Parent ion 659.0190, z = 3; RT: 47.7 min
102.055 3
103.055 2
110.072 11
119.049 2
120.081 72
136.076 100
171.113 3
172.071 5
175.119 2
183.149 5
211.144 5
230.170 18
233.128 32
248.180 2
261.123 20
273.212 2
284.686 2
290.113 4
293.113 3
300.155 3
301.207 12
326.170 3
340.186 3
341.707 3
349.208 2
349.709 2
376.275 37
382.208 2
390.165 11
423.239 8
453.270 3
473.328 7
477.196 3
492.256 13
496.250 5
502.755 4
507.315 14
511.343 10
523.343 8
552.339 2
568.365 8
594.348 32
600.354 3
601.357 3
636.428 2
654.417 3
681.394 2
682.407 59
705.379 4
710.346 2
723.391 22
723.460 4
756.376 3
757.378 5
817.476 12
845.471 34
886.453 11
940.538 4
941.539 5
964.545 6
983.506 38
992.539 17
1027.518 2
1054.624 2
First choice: [TMT6plex]-APLGNYFPYESMK[TMT6plex] [very strong]
Chemical formula: C87[13C]8H141N17[15N]2O24S
Explained intensity: 84%
Bond coverage: 11 of 12
From protein: Hydrogenase (DQK91_21740, A0A6P1ZBM7)
Position in protein: 102-114
Taxon: Oceanidesulfovibrio marinus
Measured neutral mass: 1974.035 Da
Residues the ladder does not order: P2-L3
Ion assignments: {"376.275": "y1 +K[TMT6plex]", "507.315": "y2 +M", "594.348": "y3 +S", "723.391": "y4 +E", "886.453": "y5 +Y", "983.506": "y6 +P", "492.256": "y6++", "301.207": "b1 +[TMT6plex]-A", "511.343": "b3 +PL", "568.365": "b4 +G", "682.407": "b5 +N", "845.471": "b6 +Y", "992.539": "b7 +F", "705.379": "y4-H2O", "273.212": "a1", "654.417": "a5", "817.476": "a6", "964.545": "a7", "171.113": "int(LG)", "172.071": "int(GN)", "183.149": "int(PL-CO)", "211.144": "int(PL)", "233.128": "int(PY-CO)", "261.123": "int(PY)", "293.113": "int(YE)", "382.208": "int(PLGN)", "390.165": "int(PYE)", "477.196": "int(PYES)", "102.055": "imm. E", "120.081": "imm. F", "136.076": "imm. Y", "230.170": "whole tag"}

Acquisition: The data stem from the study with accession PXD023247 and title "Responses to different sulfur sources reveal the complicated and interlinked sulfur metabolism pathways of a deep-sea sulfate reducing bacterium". The sample under study is from Oceanidesulfovibrio marinus. Sample conditions: run type: fraction series; strain: CS1; material: cells. The proteins had been digested by trypsin. The instrument in this experiment was Q Exactive Plus; ions were fragmented by HCD.